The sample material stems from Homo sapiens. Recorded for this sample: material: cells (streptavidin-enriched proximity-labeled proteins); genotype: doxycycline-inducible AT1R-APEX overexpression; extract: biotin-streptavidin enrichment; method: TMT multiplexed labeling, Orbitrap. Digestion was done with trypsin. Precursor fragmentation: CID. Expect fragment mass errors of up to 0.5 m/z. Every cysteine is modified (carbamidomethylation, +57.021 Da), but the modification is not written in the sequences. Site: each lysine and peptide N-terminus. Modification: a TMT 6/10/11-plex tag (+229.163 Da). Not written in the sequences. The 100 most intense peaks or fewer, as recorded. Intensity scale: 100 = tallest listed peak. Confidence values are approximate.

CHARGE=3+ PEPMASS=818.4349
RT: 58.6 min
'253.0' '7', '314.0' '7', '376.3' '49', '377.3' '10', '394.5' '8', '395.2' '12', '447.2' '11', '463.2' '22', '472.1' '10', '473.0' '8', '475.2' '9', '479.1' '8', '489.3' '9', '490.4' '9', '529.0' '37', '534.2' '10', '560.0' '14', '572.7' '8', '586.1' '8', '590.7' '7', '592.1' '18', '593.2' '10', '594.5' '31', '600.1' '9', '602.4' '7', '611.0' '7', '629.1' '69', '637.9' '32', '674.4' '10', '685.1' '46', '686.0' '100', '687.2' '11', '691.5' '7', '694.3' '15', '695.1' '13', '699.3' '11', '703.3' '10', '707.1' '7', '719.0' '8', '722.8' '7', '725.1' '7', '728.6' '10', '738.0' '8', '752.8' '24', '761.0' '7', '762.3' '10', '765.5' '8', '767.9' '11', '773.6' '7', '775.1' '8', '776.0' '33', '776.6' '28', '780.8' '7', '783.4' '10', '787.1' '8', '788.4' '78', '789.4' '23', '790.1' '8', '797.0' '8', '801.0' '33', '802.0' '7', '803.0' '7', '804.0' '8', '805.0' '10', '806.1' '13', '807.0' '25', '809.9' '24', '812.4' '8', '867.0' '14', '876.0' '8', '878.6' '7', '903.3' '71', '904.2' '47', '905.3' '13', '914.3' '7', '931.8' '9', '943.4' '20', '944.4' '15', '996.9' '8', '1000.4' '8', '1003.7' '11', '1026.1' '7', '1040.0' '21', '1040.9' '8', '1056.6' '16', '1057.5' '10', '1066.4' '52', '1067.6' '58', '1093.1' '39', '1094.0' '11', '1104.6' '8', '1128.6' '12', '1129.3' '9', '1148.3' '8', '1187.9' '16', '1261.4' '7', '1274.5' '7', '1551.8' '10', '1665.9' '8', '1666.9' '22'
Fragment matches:
  376.3 y1 +K
  463.2 y2 +S
  592.1 y3 +E
  691.5 y4 +V
  788.4 y5 +P
  903.3 y6 +D
  1066.4 y7 +Y
  699.3 y10^2 +MSL
  943.4 b7
  594.5 b9^2 +LM
  1274.5 b10 +S
  637.9 b10^2
  694.3 b11^2 +L
  776.0 b12^2 +Y
  1665.9 b13 +D
  931.8 b15^2 +PV
  1040.0 b17^2 +ES
  674.4 y4-NH3
  685.1 b11-H2O^2
  529.0 b8^2 or b3
  812.4 prec-H2O^3
  377.3 y1 13C
  789.4 y5 13C
  904.2 y6 13C
  944.4 b7 13C
Assignment: IGEDAEVLMSLYDPVESK, 99%
Modifications: only the fixed ones
Calculated mass: 2452.2813 Da
Cleavages seen: 11 of 17
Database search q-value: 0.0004
Source protein: Dedicator of cytokinesis protein 1 (DOCK1, Q14185)
Observed mass: 2452.283 Da
Stretches of unproven order: I1-V7